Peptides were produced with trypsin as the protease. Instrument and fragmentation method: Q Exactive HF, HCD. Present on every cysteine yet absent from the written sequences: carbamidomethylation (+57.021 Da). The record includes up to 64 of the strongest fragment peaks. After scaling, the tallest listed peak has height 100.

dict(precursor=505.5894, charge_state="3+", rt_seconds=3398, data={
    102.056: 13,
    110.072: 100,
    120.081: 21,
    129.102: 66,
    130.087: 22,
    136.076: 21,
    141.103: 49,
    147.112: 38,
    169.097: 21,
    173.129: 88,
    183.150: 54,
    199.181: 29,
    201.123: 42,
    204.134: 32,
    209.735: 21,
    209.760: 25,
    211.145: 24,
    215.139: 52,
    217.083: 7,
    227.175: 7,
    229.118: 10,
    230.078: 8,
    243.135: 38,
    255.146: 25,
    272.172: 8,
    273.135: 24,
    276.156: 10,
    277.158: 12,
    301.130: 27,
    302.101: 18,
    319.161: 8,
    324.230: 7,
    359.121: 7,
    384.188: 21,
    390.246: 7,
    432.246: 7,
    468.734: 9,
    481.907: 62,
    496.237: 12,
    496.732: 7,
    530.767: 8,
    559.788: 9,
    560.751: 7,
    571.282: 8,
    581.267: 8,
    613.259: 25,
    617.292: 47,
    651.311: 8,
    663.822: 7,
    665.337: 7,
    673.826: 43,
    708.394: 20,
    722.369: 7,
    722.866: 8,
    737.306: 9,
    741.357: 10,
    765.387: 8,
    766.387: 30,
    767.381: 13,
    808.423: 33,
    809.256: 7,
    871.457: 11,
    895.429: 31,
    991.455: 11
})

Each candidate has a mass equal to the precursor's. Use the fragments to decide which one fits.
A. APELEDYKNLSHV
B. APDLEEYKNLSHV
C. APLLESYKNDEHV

C, that is, APLLESYKNDEHV.

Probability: 99%
Assigned peaks:
| m/z | ion |
|---|---|
| 102.056 | imm. E |
| 110.072 | imm. H |
| 136.076 | imm. Y |
| 141.103 | a2 |
| 169.097 | b2 |
| 255.146 | y2 |
| 324.230 | int(PLL) |
| 359.121 | int(NDE) |
| 384.188 | y3 |
| 481.907 | y12 3+ |
| 496.237 | y8 2+ |
| 560.751 | y9 2+ |
| 613.259 | y5 |
| 617.292 | y10 2+ |
| 673.826 | y11 2+ |
| 722.369 | y12 2+ |
| 722.866 | y12 2+ 13C |
| 741.357 | y6 |
| 991.455 | y8 |